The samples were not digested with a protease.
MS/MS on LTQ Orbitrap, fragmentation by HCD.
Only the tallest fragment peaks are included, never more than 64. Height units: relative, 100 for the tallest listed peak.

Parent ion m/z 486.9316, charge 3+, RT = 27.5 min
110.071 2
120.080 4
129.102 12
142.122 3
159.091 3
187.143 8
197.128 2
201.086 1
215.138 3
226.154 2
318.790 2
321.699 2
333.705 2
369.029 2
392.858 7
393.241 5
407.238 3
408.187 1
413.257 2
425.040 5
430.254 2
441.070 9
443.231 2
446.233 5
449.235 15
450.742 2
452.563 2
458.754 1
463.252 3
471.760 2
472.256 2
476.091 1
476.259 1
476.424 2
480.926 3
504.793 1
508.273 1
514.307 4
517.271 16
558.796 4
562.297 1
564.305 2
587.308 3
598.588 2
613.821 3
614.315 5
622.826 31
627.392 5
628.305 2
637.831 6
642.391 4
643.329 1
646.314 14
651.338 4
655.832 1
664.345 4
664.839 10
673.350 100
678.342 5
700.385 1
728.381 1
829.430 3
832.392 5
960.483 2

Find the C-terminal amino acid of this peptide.
Residue: alanine (A).

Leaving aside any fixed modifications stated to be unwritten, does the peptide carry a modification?
No, none.

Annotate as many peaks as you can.
446.23 (y4) | 517.27 (y5 +A) | 646.31 (y6 +E) | 832.39 (y7 +W) | 960.48 (y8 +K) | 558.80 (y9++ +R) | 622.83 (y10++ +Q) | 673.35 (y11++ +T) | 449.24 (y11+++) | 215.14 (b2 +IT) | 627.39 (b5 +QRK) | 407.24 (b6++ +W) | 471.76 (b7++ +E) | 201.09 (y2-H2O) | 628.31 (y6-H2O) | 408.19 (y7-NH3++) | 613.82 (y10-H2O++) | 614.32 (y10-NH3++) | 664.35 (y11-H2O++) | 664.84 (y11-NH3++) | 197.13 (b2-H2O) | 187.14 (a2) | 480.93 (precursor-H2O+++) | 413.26 (int. QRK) | 514.31 (int. TQRK) | 159.09 (Imm-W)

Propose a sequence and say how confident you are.
ITQRKWEAAREA, probability 99%